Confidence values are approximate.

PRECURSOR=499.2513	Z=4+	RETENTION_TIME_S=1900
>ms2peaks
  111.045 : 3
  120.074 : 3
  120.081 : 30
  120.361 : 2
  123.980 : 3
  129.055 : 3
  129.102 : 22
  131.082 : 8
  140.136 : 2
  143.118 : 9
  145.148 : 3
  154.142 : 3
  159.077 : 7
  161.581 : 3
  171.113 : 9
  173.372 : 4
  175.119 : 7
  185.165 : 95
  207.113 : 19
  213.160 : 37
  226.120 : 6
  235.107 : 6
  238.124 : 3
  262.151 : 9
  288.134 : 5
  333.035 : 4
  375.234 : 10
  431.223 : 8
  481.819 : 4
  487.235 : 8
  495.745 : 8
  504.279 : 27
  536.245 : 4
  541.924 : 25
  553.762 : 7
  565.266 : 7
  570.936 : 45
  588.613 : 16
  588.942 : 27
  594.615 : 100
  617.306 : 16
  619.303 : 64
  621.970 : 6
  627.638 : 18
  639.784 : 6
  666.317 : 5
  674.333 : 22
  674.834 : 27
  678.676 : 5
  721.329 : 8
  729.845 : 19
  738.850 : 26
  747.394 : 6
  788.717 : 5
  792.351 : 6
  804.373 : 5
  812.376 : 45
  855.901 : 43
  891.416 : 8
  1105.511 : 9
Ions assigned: 175.119 (y(1)), 262.151 (y(2)), 375.234 (y(3)), 504.279 (y(4)), 619.303 (y(5)), 747.394 (y(6)), 431.223 (y(7)++), 495.745 (y(8)++), 1105.511 (y(9)), 617.306 (y(10)++), 674.333 (y(11)++), 738.850 (y(12)++), 812.376 (y(13)++), 541.924 (y(13)+++), 855.901 (y(14)++), 570.936 (y(14)+++), 891.416 (y(15)++), 594.615 (y(15)+++), 627.638 (y(16)+++), 213.160 (b(2)), 487.235 (y(8)-NH3++), 729.845 (y(12)-H2O++), 185.165 (a(2)), 131.082 (int. AS-CO), 143.118 (int. VA-CO), 159.077 (int. AS), 171.113 (int. VA), 207.113 (int. SF-CO), 235.107 (int. SF), 120.081 (immonium F), 674.834 (y(11)++ M+1)
Sequence: IVASFENKDENKDEISR
Confidence in the match: 99%
Other contenders: none in contention
Formula: C84H136N24O32; Precursor mass error: +0.4 ppm; Backbone bonds with an ion: 16 of 16; Protein match: Protein BTG3 (BTG3, Q14201); Protein positions: 113-129; Neutral mass: 1992.976 Da

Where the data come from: The sample originates from Homo sapiens. Fragmentation used: HCD.